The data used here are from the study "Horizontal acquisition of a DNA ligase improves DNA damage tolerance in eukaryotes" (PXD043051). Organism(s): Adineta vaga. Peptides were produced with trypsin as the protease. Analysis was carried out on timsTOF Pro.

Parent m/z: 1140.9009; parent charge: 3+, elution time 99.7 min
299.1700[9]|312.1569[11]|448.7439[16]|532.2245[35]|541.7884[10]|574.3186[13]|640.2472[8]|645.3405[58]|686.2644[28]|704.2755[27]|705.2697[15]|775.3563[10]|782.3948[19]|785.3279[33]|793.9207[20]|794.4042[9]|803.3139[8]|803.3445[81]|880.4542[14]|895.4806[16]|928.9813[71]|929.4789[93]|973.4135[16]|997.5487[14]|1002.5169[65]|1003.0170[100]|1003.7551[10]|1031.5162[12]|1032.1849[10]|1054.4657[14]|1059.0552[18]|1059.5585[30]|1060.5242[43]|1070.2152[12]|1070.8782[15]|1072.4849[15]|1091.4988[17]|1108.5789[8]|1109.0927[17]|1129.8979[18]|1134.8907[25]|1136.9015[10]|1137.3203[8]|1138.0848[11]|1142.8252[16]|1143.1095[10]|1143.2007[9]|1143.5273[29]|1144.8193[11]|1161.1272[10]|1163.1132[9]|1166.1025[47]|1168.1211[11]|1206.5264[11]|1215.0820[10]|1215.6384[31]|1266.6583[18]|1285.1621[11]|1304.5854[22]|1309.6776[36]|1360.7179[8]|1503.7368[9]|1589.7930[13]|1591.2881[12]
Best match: EISSDGDVSTVDVIFPSSPFFLWLHPEMLR (90%)
Monoisotopic mass: 3419.6748 Da; Error: +1.8 ppm; Share of listed intensity explained: 64%; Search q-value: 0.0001
Fragment annotation:
312.1569  b3-H2O
532.2245  b5
645.3405  y5
686.2644  b7-H2O
704.2755  b7
782.3948  y6
785.3279  b8-H2O
803.3445  b8
880.4542  y14++
895.4806  y7
928.9813  y15++
929.4789  y15++ M+1
973.4135  b10-H2O
1002.5169  y16++
1003.0170  y16++ M+1
1059.0552  y17++
1059.5585  y17++ M+1
1072.4849  b11-H2O
1108.5789  y18++
1134.8907  prec-H2O+++
1166.1025  y19++
1215.6384  y20++
1304.5854  b13
1309.6776  y22++
1589.7930  y28++